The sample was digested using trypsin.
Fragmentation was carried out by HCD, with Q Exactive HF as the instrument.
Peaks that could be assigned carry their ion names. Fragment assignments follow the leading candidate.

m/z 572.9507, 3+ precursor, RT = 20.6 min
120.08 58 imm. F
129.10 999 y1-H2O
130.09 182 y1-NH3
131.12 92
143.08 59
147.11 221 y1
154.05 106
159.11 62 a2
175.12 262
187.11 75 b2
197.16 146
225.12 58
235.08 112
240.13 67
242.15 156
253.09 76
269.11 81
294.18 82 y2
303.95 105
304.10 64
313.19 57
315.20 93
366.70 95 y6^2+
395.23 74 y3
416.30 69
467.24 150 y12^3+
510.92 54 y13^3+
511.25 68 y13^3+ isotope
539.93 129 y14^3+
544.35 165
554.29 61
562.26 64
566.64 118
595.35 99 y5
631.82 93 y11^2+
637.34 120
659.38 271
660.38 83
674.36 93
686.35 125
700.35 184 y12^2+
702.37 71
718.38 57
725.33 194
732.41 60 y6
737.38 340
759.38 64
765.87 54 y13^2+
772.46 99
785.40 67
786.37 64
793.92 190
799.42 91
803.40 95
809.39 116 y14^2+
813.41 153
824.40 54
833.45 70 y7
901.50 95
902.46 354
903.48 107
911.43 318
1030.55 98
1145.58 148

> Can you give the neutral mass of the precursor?
Take the m/z, subtract 1.00728, multiply what remains by 3, and you get 1715.830 Da.

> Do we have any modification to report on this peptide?
Nope.

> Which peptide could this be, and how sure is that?
- VSMHDEGKTHSITFK (high, 99%)